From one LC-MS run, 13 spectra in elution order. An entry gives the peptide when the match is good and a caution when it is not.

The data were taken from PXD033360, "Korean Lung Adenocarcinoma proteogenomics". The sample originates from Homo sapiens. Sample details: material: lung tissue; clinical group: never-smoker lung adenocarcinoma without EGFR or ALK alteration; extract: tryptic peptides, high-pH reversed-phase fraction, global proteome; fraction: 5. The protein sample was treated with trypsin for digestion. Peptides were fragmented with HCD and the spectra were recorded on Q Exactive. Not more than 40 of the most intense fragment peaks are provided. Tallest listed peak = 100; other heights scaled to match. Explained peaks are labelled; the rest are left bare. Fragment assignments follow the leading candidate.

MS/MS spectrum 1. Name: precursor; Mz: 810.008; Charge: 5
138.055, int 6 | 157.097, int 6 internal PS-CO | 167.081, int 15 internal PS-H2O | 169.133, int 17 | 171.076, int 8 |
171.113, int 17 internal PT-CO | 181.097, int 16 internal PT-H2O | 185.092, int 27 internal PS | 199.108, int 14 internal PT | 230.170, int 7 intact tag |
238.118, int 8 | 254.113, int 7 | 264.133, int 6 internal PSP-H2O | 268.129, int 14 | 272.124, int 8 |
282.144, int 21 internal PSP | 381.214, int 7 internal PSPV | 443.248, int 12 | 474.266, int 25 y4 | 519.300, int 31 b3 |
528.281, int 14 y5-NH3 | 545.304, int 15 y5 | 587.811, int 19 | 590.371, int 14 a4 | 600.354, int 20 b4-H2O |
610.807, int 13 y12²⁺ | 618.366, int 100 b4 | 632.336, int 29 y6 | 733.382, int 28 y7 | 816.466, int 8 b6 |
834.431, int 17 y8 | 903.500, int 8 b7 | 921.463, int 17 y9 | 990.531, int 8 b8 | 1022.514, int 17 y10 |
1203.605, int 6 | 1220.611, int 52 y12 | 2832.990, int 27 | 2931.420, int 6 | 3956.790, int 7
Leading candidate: [+229.1629]-TTSVPTSSTTSTATTSTTSGPGTTPSPVPTTSTTSAPTTR isolated at M+3, high, 90%
Elemental formula: C163[13C]4H281N44[15N]O70
Bond coverage: 13 of 39
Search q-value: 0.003
From protein: Mucin-5AC (MUC5AC, P98088)
Position in protein: 2860-2899
Residues whose order the peaks leave open: T1-S3, P5-T6, T9-V28, P29-T30, P37-R40

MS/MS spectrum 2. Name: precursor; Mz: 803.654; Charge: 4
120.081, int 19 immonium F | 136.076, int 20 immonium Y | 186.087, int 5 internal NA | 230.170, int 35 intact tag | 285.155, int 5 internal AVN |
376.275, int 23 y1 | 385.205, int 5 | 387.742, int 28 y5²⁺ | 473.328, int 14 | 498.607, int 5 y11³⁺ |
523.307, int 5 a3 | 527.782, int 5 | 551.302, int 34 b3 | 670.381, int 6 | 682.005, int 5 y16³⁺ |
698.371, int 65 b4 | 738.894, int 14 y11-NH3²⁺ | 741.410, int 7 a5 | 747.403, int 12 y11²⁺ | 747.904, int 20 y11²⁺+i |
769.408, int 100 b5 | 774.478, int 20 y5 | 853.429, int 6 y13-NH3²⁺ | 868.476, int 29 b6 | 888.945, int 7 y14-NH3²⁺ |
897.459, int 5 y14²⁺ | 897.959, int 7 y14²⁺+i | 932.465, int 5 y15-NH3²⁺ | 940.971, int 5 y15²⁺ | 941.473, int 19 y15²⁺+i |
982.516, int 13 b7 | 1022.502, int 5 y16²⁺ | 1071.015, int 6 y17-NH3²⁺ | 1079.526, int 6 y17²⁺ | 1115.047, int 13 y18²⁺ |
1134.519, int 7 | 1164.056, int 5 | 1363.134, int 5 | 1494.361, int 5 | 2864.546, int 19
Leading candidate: [+229.1629]-GTYFAVNANYSANDTYSRPDANGRK[+229.1629] isolated at M+1, very high, 99%
Elemental formula: C134[13C]8H214N38[15N]2O45
Bond coverage: 12 of 24
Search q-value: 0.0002
From protein: Protein mono-ADP-ribosyltransferase PARP14 (PARP14, Q460N5)
Position in protein: 1712-1736
Residues whose order the peaks leave open: G1-Y3, A12-D14, T15-D20, A21-R24

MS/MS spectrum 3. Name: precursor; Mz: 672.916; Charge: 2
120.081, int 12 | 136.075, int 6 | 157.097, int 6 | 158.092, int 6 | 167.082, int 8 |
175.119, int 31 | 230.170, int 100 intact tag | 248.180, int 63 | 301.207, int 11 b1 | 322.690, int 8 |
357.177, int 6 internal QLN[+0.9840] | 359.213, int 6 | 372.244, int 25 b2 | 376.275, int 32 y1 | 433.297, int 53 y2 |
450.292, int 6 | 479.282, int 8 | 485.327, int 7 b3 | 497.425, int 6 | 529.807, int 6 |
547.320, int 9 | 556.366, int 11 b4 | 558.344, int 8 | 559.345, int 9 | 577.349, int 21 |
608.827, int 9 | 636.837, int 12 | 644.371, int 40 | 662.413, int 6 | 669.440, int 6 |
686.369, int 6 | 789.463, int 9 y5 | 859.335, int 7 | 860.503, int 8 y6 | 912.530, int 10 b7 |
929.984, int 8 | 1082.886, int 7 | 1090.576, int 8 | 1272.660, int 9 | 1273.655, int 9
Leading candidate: [+229.1629]-AAIAQLN[+0.9840]GK[+229.1629], very high, 98%
Elemental formula: C54[13C]8H107N13[15N]2O17
Bond coverage: 6 of 8
From protein: RNA-binding protein 14 (RBM14, Q96PK6)
Position in protein: 127-135
Residues whose order the peaks leave open: Q5-N7

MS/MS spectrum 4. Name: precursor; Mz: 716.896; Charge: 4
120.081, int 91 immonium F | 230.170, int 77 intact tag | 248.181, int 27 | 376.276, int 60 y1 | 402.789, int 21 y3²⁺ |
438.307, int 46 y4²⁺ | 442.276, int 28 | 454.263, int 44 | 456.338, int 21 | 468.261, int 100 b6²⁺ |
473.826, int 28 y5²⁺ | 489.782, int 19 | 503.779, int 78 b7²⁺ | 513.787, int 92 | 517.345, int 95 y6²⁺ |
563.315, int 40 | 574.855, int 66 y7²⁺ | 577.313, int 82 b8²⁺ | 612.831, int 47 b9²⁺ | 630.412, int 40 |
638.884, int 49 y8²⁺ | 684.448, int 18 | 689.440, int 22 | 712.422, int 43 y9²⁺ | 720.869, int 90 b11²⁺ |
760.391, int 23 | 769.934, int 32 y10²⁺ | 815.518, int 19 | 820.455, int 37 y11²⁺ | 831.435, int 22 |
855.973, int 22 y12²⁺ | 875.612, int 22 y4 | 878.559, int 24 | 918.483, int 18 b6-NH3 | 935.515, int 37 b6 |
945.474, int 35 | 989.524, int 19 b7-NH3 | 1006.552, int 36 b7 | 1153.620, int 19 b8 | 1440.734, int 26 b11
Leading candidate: [+229.1629]-RLYGSEAFATDFQDSAAAK[+229.1629]K[+229.1629] isolated at M+1, very high, 99%
Elemental formula: C120[13C]12H206N29[15N]3O38
Bond coverage: 13 of 19
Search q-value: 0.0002
From protein: Alpha-1-antichymotrypsin (SERPINA3, P01011)
Position in protein: 159-178
Residues whose order the peaks leave open: R1-E6, A18-K19

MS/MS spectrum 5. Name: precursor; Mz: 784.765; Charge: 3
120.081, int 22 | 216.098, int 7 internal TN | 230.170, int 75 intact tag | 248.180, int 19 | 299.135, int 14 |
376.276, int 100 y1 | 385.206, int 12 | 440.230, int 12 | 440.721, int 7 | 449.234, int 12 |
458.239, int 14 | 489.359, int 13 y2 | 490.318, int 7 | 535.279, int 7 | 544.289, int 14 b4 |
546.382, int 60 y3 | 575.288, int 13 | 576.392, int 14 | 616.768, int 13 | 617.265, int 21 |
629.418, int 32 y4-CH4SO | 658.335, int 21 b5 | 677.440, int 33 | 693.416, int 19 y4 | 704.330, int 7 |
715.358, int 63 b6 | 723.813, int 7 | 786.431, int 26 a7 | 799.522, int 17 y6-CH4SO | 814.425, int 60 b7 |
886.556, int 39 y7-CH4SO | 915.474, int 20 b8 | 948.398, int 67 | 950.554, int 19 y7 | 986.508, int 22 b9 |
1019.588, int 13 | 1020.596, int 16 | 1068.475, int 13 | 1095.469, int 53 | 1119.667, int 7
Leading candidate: [+229.1629]-EGGANGVTATNTVSGLM[+15.9949]GLK[+229.1629] isolated at M+1, high, 90%
Elemental formula: C93[13C]8H173N25[15N]2O34S
Bond coverage: 11 of 19
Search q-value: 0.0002
From protein: Dihydropyrimidine dehydrogenase [NADP(+)] (DPYD, Q12882)
Position in protein: 726-745
Residues whose order the peaks leave open: E1-A4, T10-V13, S14-L16

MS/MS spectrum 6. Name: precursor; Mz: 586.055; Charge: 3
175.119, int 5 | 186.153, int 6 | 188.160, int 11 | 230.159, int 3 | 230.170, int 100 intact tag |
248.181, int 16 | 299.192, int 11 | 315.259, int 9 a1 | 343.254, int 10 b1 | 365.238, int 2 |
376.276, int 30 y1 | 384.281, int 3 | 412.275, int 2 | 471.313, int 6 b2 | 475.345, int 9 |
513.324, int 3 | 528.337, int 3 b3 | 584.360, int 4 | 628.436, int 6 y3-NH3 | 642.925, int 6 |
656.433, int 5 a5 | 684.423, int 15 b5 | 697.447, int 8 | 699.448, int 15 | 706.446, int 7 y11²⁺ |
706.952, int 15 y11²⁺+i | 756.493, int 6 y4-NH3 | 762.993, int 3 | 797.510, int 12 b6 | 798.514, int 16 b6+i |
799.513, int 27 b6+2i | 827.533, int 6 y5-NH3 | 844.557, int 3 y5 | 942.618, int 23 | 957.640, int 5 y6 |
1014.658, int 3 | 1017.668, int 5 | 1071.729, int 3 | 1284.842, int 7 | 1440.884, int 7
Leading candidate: [+229.1629]-LQGGVLLAQIRK[+229.1629] isolated at M+2, very high, 99%
Elemental formula: C74[13C]8H146N20[15N]2O19
Bond coverage: 7 of 11
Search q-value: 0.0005
From protein: Lysosomal acid phosphatase (ACP2, P11117)
Position in protein: 255-266
Residues whose order the peaks leave open: G4-V5, A8-R11

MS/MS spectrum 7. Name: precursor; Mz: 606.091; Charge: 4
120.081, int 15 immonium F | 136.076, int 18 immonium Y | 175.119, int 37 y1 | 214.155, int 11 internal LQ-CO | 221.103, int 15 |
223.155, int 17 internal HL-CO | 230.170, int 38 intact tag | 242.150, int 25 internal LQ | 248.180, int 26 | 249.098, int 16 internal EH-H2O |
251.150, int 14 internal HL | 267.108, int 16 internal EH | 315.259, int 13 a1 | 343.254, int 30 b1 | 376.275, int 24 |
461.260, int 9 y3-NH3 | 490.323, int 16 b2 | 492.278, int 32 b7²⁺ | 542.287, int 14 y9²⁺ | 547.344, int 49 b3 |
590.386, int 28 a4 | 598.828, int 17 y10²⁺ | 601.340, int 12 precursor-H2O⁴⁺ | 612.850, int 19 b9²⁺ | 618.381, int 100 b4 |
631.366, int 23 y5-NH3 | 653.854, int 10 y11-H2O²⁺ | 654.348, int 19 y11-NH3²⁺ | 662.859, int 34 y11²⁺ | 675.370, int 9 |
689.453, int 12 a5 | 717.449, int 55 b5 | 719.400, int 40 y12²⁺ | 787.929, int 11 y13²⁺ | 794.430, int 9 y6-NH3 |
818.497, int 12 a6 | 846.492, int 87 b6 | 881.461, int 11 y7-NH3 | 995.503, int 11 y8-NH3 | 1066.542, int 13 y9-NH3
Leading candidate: [+229.1629]-LFGAVEHLQLANSYGLFRR isolated at M+1, very high, 99%
Elemental formula: C109[13C]4H175N30[15N]O28
Bond coverage: 11 of 18
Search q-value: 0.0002
From protein: Lipase maturation factor 2 (LMF2, Q9BU23)
Position in protein: 439-457
Residues whose order the peaks leave open: A11-R18

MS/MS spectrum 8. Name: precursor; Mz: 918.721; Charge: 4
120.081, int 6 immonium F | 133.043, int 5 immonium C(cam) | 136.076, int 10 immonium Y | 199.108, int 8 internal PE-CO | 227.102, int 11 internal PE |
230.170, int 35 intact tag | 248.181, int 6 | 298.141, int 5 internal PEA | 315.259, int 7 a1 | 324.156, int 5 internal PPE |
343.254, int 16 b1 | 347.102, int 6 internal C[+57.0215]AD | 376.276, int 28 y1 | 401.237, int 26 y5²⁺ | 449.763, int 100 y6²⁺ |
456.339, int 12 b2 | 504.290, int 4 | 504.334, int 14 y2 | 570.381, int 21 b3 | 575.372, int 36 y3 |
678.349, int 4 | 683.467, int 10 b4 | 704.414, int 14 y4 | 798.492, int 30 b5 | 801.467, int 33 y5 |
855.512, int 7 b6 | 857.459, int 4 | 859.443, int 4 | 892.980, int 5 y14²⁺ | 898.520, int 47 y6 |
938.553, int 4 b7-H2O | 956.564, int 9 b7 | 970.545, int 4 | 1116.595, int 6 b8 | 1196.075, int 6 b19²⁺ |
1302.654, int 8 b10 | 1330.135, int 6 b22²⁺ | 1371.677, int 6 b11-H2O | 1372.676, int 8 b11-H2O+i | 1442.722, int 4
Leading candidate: [+229.1629]-LLNLDGTC[+57.0215]ADSYSFVFSRDPNGLPPEAQK[+229.1629] isolated at M+2, very high, 98%
Elemental formula: C157[13C]8H255N39[15N]2O51S
Bond coverage: 18 of 28
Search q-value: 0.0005
From protein: Retinol-binding protein 4 (RBP4, P02753)
Position in protein: 140-168
Residues whose order the peaks leave open: A9-D10, S11-V15, F16-D19, P20-G22

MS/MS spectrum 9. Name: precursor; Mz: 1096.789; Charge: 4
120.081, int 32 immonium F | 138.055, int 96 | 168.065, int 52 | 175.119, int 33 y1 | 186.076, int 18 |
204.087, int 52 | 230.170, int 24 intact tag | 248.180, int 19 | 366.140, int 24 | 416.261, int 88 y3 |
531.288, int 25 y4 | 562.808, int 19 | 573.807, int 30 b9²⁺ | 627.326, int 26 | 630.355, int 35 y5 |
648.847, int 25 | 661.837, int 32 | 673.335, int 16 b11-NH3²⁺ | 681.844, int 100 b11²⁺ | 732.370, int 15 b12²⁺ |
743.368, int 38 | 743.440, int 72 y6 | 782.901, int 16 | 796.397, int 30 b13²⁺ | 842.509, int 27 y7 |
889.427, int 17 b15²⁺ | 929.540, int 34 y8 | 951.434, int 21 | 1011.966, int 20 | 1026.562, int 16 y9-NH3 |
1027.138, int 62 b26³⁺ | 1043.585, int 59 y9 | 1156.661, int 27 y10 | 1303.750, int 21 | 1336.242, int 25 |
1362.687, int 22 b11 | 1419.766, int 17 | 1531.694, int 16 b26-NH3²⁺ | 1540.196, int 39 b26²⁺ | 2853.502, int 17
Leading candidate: [+229.1629]-RQLSSSSGNTDTQADEDERAQ[+0.9840]ESQIDFLNSVIVDLQR isolated at M+2, very low, 35%; or [+229.1629]-RQLSSSSGNTDTQADEDERAQESQ[+0.9840]IDFLNSVIVDLQR isolated at M+2, very low, 35%; or [+229.1629]-RQLSSSSGNTDTQADEDERAQESQIDFLNSVIVDLQR isolated at M+3, very low, 15%
Deamidation and a 13C precursor both add about 1 Da.
From protein: CAP-Gly domain-containing linker protein 1 (CLIP1, P30622)
Position in protein: 1299-1335

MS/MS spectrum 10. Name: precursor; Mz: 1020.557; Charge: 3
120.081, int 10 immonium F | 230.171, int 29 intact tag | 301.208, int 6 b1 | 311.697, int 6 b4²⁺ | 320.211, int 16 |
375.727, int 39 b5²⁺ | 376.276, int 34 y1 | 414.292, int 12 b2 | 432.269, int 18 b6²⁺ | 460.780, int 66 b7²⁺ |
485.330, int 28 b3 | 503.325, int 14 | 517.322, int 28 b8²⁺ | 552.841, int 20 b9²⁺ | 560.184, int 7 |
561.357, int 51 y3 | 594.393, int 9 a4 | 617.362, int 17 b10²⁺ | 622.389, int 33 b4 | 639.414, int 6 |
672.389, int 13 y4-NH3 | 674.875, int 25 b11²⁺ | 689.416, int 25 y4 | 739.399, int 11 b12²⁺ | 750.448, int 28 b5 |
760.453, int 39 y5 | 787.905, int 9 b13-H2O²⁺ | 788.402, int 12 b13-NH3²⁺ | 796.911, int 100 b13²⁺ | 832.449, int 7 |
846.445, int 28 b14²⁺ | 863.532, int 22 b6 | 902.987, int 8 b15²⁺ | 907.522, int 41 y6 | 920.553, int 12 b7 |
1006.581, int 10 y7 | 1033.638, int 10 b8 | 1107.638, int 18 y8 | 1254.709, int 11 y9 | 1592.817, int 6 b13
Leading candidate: [+229.1629]-ALAHQLGLAEDEDVLFTVFAQGQK[+229.1629] isolated at M+1, very high, 99%
Elemental formula: C133[13C]8H222N32[15N]2O41
Bond coverage: 22 of 23
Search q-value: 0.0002
From protein: Plexin-A1 (PLXNA1, Q9UIW2)
Position in protein: 323-346
Residues whose order the peaks leave open: G22-Q23

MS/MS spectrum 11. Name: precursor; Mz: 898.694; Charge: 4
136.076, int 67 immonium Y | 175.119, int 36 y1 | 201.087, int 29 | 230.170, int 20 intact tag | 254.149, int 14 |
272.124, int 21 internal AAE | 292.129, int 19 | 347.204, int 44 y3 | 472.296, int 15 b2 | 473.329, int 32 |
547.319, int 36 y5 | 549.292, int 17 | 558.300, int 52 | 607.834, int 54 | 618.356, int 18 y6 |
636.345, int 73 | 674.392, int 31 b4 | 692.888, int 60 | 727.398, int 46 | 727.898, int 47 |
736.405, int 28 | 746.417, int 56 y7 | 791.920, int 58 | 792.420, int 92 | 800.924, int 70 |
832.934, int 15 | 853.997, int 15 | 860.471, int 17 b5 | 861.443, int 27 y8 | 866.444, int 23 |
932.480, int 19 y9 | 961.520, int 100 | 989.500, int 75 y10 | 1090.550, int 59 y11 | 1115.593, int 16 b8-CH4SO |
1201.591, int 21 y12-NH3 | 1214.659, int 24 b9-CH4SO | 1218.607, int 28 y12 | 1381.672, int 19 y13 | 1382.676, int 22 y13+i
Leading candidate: [+229.1629]-LETTWM[+15.9949]TAVGLSEMAAEAAYQTGADQASITAR isolated at M+2, moderate, 75%; or [+229.1629]-LETTWMTAVGLSEM[+15.9949]AAEAAYQTGADQASITAR isolated at M+2, very low, 10%
Same sequence; the site is what is uncertain.
From protein: Diablo IAP-binding mitochondrial protein (DIABLO, Q9NR28)
Position in protein: 153-184

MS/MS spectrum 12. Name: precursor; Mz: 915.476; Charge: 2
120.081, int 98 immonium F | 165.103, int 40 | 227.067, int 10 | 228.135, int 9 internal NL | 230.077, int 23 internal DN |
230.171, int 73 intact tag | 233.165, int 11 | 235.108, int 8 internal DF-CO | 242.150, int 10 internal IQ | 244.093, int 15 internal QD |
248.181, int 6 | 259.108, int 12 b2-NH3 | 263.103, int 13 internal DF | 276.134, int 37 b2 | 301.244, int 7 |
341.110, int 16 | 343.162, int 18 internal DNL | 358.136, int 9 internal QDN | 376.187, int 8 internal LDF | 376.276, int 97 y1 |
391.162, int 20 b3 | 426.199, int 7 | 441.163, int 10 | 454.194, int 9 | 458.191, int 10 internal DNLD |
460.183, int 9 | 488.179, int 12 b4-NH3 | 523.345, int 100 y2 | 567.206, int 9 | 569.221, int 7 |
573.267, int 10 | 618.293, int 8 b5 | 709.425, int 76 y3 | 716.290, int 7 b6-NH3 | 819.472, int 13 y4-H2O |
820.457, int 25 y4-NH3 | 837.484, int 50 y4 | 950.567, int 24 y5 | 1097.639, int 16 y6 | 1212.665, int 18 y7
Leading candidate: FQDNLDFIQWFK[+229.1629], very high, 99%
Elemental formula: C86[13C]4H125N18[15N]O22
Bond coverage: 9 of 11
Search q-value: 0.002
From protein: Microtubule-associated protein RP/EB family member 2 (MAPRE2, Q15555)
Position in protein: 144-155
Residues whose order the peaks leave open: F1-Q2, N4-L5

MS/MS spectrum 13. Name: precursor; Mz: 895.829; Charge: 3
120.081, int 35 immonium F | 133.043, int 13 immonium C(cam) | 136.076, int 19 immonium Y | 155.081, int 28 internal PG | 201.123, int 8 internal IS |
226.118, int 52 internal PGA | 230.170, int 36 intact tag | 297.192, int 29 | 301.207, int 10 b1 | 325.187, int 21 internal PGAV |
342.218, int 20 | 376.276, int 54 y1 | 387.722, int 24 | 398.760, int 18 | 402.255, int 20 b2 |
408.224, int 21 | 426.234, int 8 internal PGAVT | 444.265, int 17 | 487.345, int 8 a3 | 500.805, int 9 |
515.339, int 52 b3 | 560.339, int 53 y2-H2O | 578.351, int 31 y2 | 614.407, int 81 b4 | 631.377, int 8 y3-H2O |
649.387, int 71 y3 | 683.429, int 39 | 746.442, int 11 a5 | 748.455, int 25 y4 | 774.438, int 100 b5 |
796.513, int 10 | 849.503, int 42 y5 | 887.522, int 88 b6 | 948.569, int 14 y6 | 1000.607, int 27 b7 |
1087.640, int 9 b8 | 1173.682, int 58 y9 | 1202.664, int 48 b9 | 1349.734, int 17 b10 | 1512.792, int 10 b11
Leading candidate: [+229.1629]-ATLVC[+57.0215]LISDFYPGAVTVAW[+15.9949]K[+229.1629], moderate, 75%